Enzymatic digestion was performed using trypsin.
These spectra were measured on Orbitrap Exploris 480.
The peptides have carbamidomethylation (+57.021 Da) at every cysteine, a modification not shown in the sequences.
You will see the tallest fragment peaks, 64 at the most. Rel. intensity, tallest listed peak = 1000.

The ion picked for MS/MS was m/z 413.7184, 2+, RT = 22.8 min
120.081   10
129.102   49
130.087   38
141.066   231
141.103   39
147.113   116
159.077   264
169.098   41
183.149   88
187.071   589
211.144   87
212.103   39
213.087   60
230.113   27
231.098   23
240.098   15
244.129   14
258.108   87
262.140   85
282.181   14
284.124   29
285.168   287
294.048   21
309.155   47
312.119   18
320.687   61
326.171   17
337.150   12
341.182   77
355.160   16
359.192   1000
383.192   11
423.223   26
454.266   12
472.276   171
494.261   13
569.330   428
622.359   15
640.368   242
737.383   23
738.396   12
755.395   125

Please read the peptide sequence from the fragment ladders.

The precursor at m/z 413.7184, charge 2+, has a neutral mass of 825.422 Da.

Start at 19.018 (water plus a proton) and follow the y series from the C-terminus:
y1 147.113: +128.095 = K
y2 262.140: +115.027 = D
y3 359.192: +97.052 = P
y4 472.276: +113.084 = L/I
y5 569.330: +97.054 = P
y6 640.368: +71.038 = A
y7 755.395: +115.027 = D
What remains between the final y ion and the whole peptide (MH+)? 71.03 = A

b ions read from the N-terminal end; the starting point is a proton (1.007):
b(n) 187.071: +186.064 = maybe W, or A + D, or E + G; order not shown
b(n) 258.108: +71.037 = A
b(n) 355.160: +97.052 = P

The peptide in the match is ADAPLPDK, at 825.423 Da by calculation. These steps cannot tell L from I.

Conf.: 99%
Peak assignments:
y3 359.192
b2 187.071
y5 569.330
y5++ 285.168
a2 159.077
y6 640.368
y4 472.276
y7 755.395
y1 147.113
PL-CO internal 183.149
b3 258.108
PL internal 211.144
y2 262.140
y3-H2O 341.182
y6++ 320.687
PD internal 213.087
y1-H2O 129.102
AP internal 169.098
AP-CO internal 141.103
y1-NH3 130.087
DAP internal 284.124
a3 230.113
PLPD internal 423.223
y7-H2O 737.383
LPD internal 326.171
b4 355.160
y6-H2O 622.359
b3-H2O 240.098
APL internal 282.181
y2-H2O 244.129
b4-H2O 337.150
y4-H2O 454.266